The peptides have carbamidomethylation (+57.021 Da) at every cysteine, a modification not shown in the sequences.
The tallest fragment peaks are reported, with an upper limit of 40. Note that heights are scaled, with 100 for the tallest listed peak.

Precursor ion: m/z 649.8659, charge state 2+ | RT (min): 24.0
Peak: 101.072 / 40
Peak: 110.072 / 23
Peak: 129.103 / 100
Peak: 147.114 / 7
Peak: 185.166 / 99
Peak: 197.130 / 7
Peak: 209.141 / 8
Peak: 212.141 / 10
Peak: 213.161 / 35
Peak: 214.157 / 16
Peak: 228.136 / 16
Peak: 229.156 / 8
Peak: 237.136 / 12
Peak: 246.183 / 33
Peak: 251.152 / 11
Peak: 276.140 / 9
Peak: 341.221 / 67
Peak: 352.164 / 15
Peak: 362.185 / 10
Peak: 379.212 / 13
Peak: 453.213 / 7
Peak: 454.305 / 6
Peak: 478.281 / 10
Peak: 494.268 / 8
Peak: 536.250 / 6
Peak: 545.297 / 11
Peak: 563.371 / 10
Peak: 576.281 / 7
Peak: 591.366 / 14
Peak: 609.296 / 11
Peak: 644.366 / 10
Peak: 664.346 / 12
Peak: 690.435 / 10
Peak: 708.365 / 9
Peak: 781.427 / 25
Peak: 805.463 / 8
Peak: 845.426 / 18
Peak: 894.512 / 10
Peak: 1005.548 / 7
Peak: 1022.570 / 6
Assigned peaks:
m/z 101.072: immonium Q
m/z 110.072: immonium H
m/z 185.166: a2
m/z 209.141: internal HV-CO
m/z 213.161: b2
m/z 228.136: internal VQ
m/z 229.156: y2-NH3
m/z 237.136: internal HV
m/z 246.183: y2
m/z 251.152: internal IH
m/z 276.140: internal M(+15.99)K
m/z 341.221: b3
m/z 352.164: internal HVD
m/z 379.212: internal QIH
m/z 453.213: internal HVDT
m/z 454.305: b4
m/z 478.281: internal VQIH
m/z 494.268: y4
m/z 545.297: y5-CH4SO
m/z 563.371: a5
m/z 591.366: b5
m/z 609.296: y5
m/z 644.366: y6-CH4SO
m/z 690.435: b6
m/z 708.365: y6
m/z 781.427: y7-CH4SO
m/z 805.463: b7
m/z 845.426: y7
m/z 894.512: y8-CH4SO
m/z 1022.570: y9-CH4SO
Call: LVQIHVDTM(+15.99)KV - very strong, 99%
PTMs: oxidation on M9; Formula: C57H99N15O17S; Mass error: +8.3 ppm; Intensity explained: 76%; Cleavages seen: 7 of 10; Organism: Homo sapiens; Neutral mass: 1297.717 Da; Order not fixed by the main ion series: L1-V2, T8-M9, K10-V11

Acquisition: The sample was taken from Homo sapiens. Experimental condition: clinical group: histologically normal; time: adult; material: B cells; extract: basic reversed-phase peptide fractionation; method: basic reversed-phase fractionation, LTQ Orbitrap Velos; fraction: 04. Which fragmentation method? HCD.